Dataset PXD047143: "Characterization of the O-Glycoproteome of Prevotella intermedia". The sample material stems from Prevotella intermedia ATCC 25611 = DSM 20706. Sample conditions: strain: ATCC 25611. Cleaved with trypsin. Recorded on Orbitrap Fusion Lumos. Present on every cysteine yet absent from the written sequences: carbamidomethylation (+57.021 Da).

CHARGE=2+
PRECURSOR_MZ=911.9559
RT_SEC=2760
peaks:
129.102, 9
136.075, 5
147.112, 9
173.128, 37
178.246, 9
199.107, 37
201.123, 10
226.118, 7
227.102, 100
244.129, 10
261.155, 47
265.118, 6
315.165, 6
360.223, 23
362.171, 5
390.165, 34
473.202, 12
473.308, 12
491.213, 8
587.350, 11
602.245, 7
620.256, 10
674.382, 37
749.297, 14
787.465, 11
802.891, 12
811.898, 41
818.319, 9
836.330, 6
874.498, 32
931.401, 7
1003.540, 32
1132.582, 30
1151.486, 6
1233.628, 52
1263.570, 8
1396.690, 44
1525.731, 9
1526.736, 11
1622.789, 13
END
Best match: SLPEYTEESISNLVNK, probability 99%
Modified residues: none
Precursor mass error: -1.3 ppm
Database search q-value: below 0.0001
Neutral mass: 1821.897 Da
Residues whose order the peaks leave open: S1-L2
Fragment annotation: 227.10 is internal PE, 1233.63 is y_11+, 261.16 is y_2+, 1396.69 is y_12+, 811.90 is y_14++, 674.38 is y_6+, 173.13 is a_2+, 199.11 is internal PE-CO, 390.17 is internal PEY, 1003.54 is y_9+, 874.50 is y_8+, 1132.58 is y_10+, 360.22 is y_3+, 749.30 is internal PEYTEE, 1622.79 is y_14+, 473.31 is y_4+, 802.89 is y_14-H2O++, 787.47 is y_7+, 587.35 is y_5+, 1526.74 is y_13+ isotope, 244.13 is y_2-NH3+, 620.26 is internal PEYTE, 201.12 is b_2+, 129.10 is y_1-H2O+, 1525.73 is y_13+, 147.11 is y_1+, 491.21 is internal PEYT, 931.40 is b_8-H2O+, 315.17 is internal ISN, 265.12 is internal YT, 136.08 is immonium Y